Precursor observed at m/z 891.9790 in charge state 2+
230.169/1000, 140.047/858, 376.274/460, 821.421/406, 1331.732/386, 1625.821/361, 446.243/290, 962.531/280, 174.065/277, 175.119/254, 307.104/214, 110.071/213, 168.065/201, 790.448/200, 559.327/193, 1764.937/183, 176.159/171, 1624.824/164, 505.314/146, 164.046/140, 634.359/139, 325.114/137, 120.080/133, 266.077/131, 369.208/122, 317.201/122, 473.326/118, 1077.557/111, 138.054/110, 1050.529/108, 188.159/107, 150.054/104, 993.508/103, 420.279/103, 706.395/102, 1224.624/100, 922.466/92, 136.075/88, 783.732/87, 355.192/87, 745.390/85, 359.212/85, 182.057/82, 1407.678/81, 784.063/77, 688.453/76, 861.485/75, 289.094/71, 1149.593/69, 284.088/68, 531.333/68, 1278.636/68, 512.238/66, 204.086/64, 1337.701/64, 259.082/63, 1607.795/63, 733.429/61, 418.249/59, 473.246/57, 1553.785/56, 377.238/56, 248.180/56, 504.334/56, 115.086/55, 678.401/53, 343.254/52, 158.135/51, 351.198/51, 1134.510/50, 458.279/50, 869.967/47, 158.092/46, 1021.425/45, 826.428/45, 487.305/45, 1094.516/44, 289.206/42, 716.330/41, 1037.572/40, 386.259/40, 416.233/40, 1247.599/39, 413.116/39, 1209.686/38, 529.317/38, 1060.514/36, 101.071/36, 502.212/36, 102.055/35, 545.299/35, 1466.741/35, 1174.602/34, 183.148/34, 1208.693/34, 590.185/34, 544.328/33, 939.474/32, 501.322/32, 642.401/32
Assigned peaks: Imm-E = 102.055, Imm-F = 120.080, intact tag = 230.169, a1 = 289.206, b1 = 317.201, y1 = 376.274, a2 = 418.249, b2 = 446.243, y2-H2O = 487.305, y2 = 505.314, a3 = 531.333, b3 = 559.327, y3 = 634.359, a4 = 678.401, b4 = 706.395, y4 = 733.429, y5 = 790.448, b5 = 821.421, y6 = 861.485, b6 = 922.466, y7 = 962.531, b7 = 993.508, b8 = 1050.529, y8 = 1077.557, b9 = 1149.593, y9 = 1224.624, b10 = 1278.636, y10 = 1337.701, b11 = 1407.678, y11 = 1466.741
Best hit: [TMT6plex]-SELFDTAGVEEK[TMT6plex]
Confidence: high, 99%
Formula: C73[13C]8H129N15[15N]2O27
Mass error: -1.0 ppm
Intensity explained: 41%
Bonds covered: 11 of 11
Source protein: Dynactin subunit 1 (NEMVEDRAFT_v1g81224, A7RGS4)
Residues: 856-867
Observed mass: 1781.943 Da

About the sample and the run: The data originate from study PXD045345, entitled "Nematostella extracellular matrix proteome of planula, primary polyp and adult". Organism(s): Nematostella vectensis. Recorded for this sample: material: decellularized mesoglea (extracellular matrix). The protease used was trypsin. Mass spectrometer used: Q Exactive.